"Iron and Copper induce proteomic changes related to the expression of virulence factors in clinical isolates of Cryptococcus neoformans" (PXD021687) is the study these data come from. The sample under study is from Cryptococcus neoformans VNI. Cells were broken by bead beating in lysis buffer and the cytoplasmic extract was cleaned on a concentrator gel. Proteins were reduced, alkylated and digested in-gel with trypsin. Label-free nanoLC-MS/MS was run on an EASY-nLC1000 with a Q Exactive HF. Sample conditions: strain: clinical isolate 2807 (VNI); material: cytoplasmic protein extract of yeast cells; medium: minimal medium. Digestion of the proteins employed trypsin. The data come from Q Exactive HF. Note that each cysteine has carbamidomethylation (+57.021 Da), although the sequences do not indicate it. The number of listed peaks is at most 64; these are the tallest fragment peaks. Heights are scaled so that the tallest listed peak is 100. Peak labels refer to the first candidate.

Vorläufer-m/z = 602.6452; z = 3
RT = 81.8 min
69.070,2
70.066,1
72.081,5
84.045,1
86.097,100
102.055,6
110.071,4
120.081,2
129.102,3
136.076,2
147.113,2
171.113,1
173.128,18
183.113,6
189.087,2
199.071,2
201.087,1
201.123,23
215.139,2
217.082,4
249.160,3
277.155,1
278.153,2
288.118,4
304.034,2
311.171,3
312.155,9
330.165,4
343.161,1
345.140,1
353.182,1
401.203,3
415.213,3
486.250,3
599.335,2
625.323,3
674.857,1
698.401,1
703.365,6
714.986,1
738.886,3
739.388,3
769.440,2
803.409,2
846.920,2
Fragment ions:
- 147.113: y(1)
- 278.153: y(2)
- 415.213: y(3)
- 486.250: y(4)
- 599.335: y(5)
- 698.401: y(6)
- 769.440: y(7)
- 625.323: y(11)²⁺
- 674.857: y(12)²⁺
- 703.365: y(13)²⁺
- 738.886: y(14)²⁺
- 803.409: y(15)²⁺
- 846.920: y(16)²⁺
- 201.123: b(2)
- 330.165: b(3)
- 401.203: b(4)
- 129.102: y(1)-H2O
- 183.113: b(2)-H2O
- 312.155: b(3)-H2O
- 173.128: a(2)
- 171.113: internal-AV
- 189.087: internal-SE-CO
- 199.071: internal-SE-H2O
- 201.087: internal-EA
- 217.082: internal-SE
- 288.118: internal-SEA
- 343.161: internal-AGVD
- 345.140: internal-SEAG
- 72.081: V immonium
- 84.045: E-H2O immonium
- 86.097: L/I immonium
- 102.055: E immonium
- 110.071: H immonium
- 739.388: y(14)²⁺+i
Shortlist: {"ISEAGVDEVHAVLAHMK": "99%"}
Theoretical neutral mass: 1804.9142 Da
Bonds covered: 13 of 16
Source protein: Glucose-6-phosphate isomerase (CNAG_03916, J9VJ43)
Species: Cryptococcus neoformans
Order taken from the database: D7-H10